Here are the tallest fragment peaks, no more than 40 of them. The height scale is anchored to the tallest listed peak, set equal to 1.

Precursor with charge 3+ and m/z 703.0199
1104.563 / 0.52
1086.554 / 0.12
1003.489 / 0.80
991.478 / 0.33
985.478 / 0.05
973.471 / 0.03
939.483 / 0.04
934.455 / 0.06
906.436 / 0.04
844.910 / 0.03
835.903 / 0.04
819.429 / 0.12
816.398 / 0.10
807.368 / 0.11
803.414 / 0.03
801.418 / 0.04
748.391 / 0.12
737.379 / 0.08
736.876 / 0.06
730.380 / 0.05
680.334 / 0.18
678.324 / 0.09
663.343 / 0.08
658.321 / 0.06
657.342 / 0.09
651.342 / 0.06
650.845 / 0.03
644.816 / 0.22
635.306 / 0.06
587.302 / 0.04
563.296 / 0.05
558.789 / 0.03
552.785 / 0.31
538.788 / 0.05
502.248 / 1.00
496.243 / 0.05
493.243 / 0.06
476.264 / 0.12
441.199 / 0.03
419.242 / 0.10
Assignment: TEGSFLLADGLPVEDSGPFR (confidence 99%)
PTMs: none
Mass error: +5.2 ppm
Cleavages seen: 12 of 19
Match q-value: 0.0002
Protein match: Ubiquitin carboxyl-terminal hydrolase 42 (Usp42, B2RQC2)
Species: Mus musculus
Residues whose order the peaks leave open: T1-L6, P18-R20
Labelled peaks:
| m/z | ion |
|---|---|
| 419.242 | y3 |
| 441.199 | int(PVED) |
| 476.264 | y4 |
| 493.243 | y9-18^2+ |
| 502.248 | y9^2+ |
| 558.789 | y10^2+ |
| 563.296 | y5 |
| 587.302 | y11^2+ |
| 635.306 | b6 |
| 644.816 | y12^2+ |
| 678.324 | y6 |
| 680.334 | y13^2+ |
| 730.380 | b7-18 |
| 736.876 | y14^2+ |
| 737.379 | y14^2+ iso1 |
| 748.391 | b7 |
| 801.418 | b8-18 |
| 807.368 | y7 |
| 819.429 | b8 |
| 906.436 | y8 |
| 934.455 | b9 |
| 973.471 | b10-18 |
| 985.478 | y9-18 |
| 991.478 | b10 |
| 1003.489 | y9 |
| 1086.554 | b11-18 |
| 1104.563 | b11 |

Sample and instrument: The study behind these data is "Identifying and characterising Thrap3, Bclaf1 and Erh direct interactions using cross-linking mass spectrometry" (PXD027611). The specimen is from Mus musculus. Recorded for this sample: strain: mouse embryonic stem cells; material: nuclear extract; treatment: DSSO cross-linking; extract: anti-ARID1A immunoprecipitation, high-pH reversed-phase fractionated. Cleavage enzyme: trypsin. Peptides were fragmented with CID and the spectra were recorded on Orbitrap Fusion Lumos.